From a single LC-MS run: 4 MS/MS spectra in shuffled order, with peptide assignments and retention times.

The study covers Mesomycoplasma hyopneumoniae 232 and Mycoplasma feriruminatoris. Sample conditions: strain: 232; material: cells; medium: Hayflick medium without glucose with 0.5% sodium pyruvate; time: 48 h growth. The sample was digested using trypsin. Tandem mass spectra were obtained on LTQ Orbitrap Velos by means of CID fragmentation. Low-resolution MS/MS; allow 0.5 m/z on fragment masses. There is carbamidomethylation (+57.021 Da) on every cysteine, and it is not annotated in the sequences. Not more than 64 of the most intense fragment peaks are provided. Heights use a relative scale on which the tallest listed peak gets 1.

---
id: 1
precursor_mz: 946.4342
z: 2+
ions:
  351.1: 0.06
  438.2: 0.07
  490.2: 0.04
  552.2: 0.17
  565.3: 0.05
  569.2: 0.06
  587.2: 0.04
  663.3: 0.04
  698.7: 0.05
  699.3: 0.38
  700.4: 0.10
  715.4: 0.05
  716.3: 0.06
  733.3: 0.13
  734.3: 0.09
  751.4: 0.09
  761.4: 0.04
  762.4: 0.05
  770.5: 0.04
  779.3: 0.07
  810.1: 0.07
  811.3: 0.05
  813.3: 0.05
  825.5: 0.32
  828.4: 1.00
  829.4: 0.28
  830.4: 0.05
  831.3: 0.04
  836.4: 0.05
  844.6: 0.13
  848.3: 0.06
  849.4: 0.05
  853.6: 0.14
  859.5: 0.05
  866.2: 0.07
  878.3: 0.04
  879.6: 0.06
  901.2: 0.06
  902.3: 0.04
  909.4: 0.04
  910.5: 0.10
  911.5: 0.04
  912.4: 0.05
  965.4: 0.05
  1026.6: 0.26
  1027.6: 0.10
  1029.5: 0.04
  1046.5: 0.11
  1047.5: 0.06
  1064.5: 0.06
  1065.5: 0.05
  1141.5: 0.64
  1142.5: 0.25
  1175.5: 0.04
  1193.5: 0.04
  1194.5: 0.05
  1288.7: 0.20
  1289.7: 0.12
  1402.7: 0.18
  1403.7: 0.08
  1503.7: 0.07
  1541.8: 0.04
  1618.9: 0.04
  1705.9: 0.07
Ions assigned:
| m/z | ion |
|---|---|
| 351.1 | y3 |
| 438.2 | y4 |
| 490.2 | b5 |
| 552.2 | y5 |
| 587.2 | b6-NH3 |
| 699.3 | y6 |
| 700.4 | y6 isotope |
| 733.3 | b7-H2O |
| 751.4 | b7 |
| 828.4 | y7 |
| 829.4 | y7 isotope |
| 844.6 | y15-H2O 2+ |
| 848.3 | b8-H2O |
| 853.6 | y15 2+ |
| 909.4 | y8-H2O |
| 965.4 | b9 |
| 1026.6 | y9 |
| 1027.6 | y9 isotope |
| 1046.5 | b10-H2O |
| 1064.5 | b10 |
| 1065.5 | b10 isotope |
| 1141.5 | y10 |
| 1142.5 | y10 isotope |
| 1175.5 | b11-H2O |
| 1193.5 | b11 |
| 1288.7 | y11 |
| 1289.7 | y11 isotope |
| 1402.7 | y12 |
| 1403.7 | y12 isotope |
| 1503.7 | y13 |
| 1541.8 | b14 |
| 1618.9 | y14 |
| 1705.9 | y15 |
First choice: SVSDTNFDVVEFNSFGK
Conf.: 99%
RT: 86.5 min

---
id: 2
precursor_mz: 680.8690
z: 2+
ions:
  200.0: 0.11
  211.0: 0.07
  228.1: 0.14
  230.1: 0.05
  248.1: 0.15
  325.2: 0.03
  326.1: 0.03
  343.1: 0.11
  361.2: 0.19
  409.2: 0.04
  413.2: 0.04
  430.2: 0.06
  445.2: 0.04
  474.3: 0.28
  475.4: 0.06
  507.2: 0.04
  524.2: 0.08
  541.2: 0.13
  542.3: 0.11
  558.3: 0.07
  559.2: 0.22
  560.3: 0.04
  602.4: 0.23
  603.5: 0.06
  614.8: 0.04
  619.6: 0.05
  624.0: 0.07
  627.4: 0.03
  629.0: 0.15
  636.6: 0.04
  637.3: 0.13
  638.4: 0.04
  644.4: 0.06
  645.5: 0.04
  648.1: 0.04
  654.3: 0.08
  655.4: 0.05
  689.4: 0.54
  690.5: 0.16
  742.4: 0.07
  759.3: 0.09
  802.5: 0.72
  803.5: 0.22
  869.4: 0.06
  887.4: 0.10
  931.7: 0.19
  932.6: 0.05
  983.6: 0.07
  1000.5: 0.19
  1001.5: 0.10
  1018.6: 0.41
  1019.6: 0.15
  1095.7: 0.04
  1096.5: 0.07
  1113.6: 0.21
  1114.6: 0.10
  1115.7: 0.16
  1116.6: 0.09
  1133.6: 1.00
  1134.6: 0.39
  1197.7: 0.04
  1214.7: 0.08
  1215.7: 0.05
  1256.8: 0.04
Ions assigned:
| m/z | ion |
|---|---|
| 200.0 | a2 |
| 211.0 | b2-NH3 |
| 228.1 | b2 |
| 230.1 | y2-H2O |
| 248.1 | y2 |
| 325.2 | b3-H2O |
| 326.1 | b3-NH3 |
| 343.1 | b3 |
| 361.2 | y3 |
| 413.2 | b4-NH3 |
| 430.2 | b4 |
| 474.3 | y4 |
| 475.4 | y4 isotope |
| 541.2 | b5-H2O |
| 558.3 | y10-H2O 2+ |
| 559.2 | b5 |
| 560.3 | b5 isotope |
| 602.4 | y5 |
| 603.5 | y5 isotope |
| 614.8 | y11-H2O 2+ |
| 624.0 | y11 2+ |
| 654.3 | b6-H2O |
| 689.4 | y6 |
| 690.5 | y6 isotope |
| 742.4 | b7-NH3 |
| 759.3 | b7 |
| 802.5 | y7 |
| 803.5 | y7 isotope |
| 869.4 | b8-H2O |
| 887.4 | b8 |
| 931.7 | y8 |
| 932.6 | y8 isotope |
| 983.6 | b9-NH3 |
| 1000.5 | b9 |
| 1018.6 | y9 |
| 1019.6 | y9 isotope |
| 1095.7 | b10-H2O |
| 1096.5 | b10-NH3 |
| 1113.6 | b10 |
| 1114.6 | b10 isotope |
| 1133.6 | y10 |
| 1134.6 | y10 isotope |
| 1197.7 | b11-NH3 |
| 1214.7 | b11 |
| 1215.7 | b11 isotope |
First choice: NLDSEISQIITK
Conf.: 99%
RT: 86.9 min

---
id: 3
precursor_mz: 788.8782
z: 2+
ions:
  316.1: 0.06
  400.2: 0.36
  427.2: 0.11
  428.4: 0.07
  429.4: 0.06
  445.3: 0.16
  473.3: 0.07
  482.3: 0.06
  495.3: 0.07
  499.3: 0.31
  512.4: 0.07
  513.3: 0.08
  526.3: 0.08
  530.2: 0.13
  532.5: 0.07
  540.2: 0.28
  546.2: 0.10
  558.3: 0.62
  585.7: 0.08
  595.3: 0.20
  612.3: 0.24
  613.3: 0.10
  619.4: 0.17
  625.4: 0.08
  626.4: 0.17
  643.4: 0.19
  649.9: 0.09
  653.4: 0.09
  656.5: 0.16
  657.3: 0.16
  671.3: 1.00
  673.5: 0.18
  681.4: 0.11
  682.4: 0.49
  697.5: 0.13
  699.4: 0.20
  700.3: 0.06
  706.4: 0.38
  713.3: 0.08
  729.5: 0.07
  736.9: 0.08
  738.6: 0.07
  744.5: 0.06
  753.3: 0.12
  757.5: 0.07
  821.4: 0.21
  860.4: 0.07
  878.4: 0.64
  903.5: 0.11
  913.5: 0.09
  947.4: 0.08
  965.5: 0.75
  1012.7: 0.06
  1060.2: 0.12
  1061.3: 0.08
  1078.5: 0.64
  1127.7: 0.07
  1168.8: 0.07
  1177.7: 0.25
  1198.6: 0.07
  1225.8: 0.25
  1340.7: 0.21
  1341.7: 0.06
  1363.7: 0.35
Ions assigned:
| m/z | ion |
|---|---|
| 400.2 | b3 |
| 482.3 | b4-NH3 |
| 499.3 | b4 |
| 540.2 | y10 2+ |
| 546.2 | y5 |
| 595.3 | b5-NH3 |
| 612.3 | b5 |
| 613.3 | b5 isotope |
| 673.5 | y12-H2O 2+ |
| 681.4 | b6-H2O |
| 682.4 | b6-NH3 or y12 2+ |
| 699.4 | b6 |
| 700.3 | b6 isotope |
| 706.4 | b13 2+ |
| 821.4 | y7 |
| 860.4 | y8-H2O |
| 878.4 | y8 |
| 903.5 | b8 |
| 947.4 | y9-H2O |
| 965.5 | y9 |
| 1078.5 | y10 |
| 1168.8 | b10 |
| 1177.7 | y11 |
| 1340.7 | b12 |
| 1341.7 | b12 isotope |
| 1363.7 | y12 |
First choice: NVWVLSGFQHGDAF
Conf.: 99%
RT: 99.7 min

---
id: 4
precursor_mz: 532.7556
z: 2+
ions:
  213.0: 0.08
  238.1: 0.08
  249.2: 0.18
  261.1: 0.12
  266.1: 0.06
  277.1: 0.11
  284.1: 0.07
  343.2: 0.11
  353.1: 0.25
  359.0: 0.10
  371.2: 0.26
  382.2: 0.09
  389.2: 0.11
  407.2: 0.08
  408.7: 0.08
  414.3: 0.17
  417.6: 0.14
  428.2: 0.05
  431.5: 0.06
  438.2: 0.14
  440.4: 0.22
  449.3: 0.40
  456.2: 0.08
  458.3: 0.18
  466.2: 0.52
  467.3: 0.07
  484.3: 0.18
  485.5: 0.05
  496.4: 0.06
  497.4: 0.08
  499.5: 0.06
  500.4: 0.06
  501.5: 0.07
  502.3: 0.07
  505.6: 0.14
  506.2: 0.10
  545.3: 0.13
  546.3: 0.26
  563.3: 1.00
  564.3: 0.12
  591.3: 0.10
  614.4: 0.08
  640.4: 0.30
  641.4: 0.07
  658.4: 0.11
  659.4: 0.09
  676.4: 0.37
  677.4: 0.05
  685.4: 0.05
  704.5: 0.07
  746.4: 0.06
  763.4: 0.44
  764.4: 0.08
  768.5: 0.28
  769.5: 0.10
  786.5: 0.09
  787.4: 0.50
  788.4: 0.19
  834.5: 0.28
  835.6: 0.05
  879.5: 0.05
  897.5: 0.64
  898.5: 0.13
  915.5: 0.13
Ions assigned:
| m/z | ion |
|---|---|
| 213.0 | b2-H2O |
| 284.1 | b3-H2O |
| 371.2 | b4-H2O |
| 382.2 | y6 2+ |
| 389.2 | b4 |
| 407.2 | y3 |
| 484.3 | b5-H2O |
| 502.3 | b5 |
| 546.3 | y4-NH3 |
| 563.3 | y4 |
| 564.3 | y4 isotope |
| 640.4 | b6-H2O |
| 658.4 | b6 |
| 676.4 | y5 |
| 677.4 | y5 isotope |
| 746.4 | y6-NH3 |
| 763.4 | y6 |
| 764.4 | y6 isotope |
| 768.5 | b7-H2O |
| 769.5 | b7-H2O isotope |
| 786.5 | b7 |
| 834.5 | y7 |
| 835.6 | y7 isotope |
| 897.5 | b8-H2O |
| 915.5 | b8 |
First choice: ETASLRQEM
Conf.: 99%
RT: 40.2 min